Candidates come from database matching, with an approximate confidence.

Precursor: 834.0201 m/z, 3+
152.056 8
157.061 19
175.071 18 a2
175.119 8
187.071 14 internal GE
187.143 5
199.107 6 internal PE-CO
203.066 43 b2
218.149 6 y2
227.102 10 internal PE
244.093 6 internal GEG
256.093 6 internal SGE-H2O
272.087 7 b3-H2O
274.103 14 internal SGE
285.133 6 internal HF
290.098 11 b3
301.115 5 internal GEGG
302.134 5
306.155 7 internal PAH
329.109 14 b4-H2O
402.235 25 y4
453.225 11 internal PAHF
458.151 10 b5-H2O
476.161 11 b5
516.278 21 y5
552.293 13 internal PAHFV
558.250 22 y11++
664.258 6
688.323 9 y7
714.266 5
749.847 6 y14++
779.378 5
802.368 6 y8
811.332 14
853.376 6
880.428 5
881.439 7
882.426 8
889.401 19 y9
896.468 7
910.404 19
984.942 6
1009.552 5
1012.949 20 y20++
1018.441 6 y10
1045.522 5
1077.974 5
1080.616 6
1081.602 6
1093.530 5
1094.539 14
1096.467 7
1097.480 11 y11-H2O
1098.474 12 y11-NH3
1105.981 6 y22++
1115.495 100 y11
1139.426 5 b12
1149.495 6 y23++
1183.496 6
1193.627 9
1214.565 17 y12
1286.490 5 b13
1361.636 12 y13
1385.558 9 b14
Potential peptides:
  SDSGEGGEDPAHFVPESNGDNPSAK | almost certain, 99%
Modifications: none
Chemical formula: C102H150N30O44
Calculated monoisotopic mass: 2499.0422 Da
Precursor mass error: -1.5 ppm
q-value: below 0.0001
From protein: Glutamate synthase [NADPH] large chain (gltB, Q5LLZ6)
Position in protein: 911-935
Taxon: Ruegeria pomeroyi
Precursor neutral mass: 2499.038 Da
Residues whose order the peaks leave open: S1-D2, G4-E5, G6-A11, G19-D20, P22-S23, A24-K25

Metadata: The study covers Alteromonas macleodii and Ruegeria pomeroyi DSS-3. Experimental condition: strain: DSS-3; material: cells; medium: glucose + acetate. Enzyme used for proteolysis: trypsin. Which instrument? Orbitrap Fusion.